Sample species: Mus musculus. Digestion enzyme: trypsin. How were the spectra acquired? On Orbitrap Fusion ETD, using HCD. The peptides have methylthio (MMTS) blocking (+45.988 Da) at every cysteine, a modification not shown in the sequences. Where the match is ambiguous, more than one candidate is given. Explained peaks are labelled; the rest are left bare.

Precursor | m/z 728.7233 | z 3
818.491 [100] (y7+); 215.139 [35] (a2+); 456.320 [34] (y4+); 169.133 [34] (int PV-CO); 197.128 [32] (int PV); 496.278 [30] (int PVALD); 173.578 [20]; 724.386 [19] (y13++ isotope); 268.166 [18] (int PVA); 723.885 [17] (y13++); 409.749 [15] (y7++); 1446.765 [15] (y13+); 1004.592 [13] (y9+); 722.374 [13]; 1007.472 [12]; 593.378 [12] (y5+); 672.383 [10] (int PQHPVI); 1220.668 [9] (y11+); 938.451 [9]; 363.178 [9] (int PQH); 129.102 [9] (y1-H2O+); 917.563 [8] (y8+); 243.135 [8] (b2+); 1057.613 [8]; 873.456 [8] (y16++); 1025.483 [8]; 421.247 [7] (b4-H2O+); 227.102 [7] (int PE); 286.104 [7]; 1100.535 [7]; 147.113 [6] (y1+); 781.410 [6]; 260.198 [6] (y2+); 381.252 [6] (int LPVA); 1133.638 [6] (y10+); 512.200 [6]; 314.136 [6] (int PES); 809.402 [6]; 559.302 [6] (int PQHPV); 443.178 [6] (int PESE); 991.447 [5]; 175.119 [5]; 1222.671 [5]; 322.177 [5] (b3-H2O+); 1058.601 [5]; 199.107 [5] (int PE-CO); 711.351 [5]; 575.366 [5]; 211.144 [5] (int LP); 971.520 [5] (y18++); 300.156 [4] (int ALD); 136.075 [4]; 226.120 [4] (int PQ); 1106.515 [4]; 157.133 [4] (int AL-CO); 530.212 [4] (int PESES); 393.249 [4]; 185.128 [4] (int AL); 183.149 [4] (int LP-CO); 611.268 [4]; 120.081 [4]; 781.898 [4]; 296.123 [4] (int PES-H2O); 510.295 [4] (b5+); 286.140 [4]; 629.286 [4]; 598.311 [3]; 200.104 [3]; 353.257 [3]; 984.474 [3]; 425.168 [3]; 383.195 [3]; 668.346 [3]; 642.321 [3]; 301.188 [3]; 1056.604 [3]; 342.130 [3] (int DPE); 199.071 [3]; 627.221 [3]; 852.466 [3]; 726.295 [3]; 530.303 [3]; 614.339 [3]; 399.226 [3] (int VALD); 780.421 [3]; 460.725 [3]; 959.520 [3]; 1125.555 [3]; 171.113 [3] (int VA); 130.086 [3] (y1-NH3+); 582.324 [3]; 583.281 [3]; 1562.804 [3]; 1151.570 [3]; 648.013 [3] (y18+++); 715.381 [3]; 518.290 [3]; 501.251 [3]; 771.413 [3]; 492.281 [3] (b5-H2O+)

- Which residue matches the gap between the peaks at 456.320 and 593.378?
  The gap is 137.058, which matches histidine (H), residue mass 137.059.

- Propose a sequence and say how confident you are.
  ELPVALDPESESVPQHPVIK
Certainty: confident, 99%